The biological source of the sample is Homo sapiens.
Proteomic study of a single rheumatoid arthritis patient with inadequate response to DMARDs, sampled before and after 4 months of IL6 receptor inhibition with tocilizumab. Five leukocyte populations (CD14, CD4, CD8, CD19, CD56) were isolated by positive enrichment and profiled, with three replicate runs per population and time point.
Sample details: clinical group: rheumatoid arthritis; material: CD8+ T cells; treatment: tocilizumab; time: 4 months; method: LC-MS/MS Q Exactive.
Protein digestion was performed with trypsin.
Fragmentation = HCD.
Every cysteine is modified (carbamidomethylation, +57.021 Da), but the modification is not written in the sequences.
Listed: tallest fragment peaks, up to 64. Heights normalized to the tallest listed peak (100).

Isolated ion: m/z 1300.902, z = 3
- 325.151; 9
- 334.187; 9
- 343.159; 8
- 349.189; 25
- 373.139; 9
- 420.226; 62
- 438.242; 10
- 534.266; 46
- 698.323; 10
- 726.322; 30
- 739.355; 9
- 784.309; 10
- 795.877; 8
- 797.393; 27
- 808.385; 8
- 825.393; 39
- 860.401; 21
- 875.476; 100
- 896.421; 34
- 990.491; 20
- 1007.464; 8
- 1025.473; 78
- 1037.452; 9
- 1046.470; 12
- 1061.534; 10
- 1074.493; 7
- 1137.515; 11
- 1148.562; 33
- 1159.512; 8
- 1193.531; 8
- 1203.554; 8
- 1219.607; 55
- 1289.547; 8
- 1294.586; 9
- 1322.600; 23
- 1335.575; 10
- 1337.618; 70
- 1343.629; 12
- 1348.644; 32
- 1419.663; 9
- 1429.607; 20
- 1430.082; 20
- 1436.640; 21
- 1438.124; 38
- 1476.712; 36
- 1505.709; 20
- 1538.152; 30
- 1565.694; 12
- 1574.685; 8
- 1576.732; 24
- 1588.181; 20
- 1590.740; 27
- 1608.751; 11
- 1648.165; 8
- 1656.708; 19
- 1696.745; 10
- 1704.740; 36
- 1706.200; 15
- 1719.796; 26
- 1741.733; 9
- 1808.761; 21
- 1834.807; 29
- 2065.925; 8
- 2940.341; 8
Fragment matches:
349.189: y3 +MAK
420.226: y4 +A
875.476: y8
438.242: y8 2+
990.491: y9 +D
1061.534: y10 +A
1148.562: y11 +S
1219.607: y12 +A
1348.644: y13 +E
1419.663: y14 +A
1476.712: y15 +G
1590.740: y16 +N
795.877: y16 2+
1719.796: y17 +E
860.401: y17 2+
1834.807: y18 +D
1046.470: y20 2+ +EQ
1289.547: y24 2+
1438.124: y27 2+ +PAE
1538.152: y29 2+ +AE
1704.740: y32 2+ +PHV
726.322: b7
825.393: b8 +V
896.421: b9 +A
1025.473: b10 +E
1322.600: b13 +PAE
1436.640: b14 +N
1565.694: b15 +E
1808.761: b17 +QD
1037.452: y20-H2O 2+
1159.512: y22-NH3 2+
1429.607: y27-NH3 2+
1007.464: b10-H2O
698.323: a7
797.393: a8
334.187: PHV internal
534.266: PHVAE internal
Best match: TAMSTPHVAEPAENEQDEQDENGAEASADLRADAMAK picked at isotope +1
Probability correct: 90%
Mods: none; Calculated mass: 3898.6858 Da; Explained intensity: 74%; Backbone bonds with an ion: 22 of 36; Protein: Moesin (MSN, P26038); Precursor neutral mass: 3899.684 Da (M+1 peak)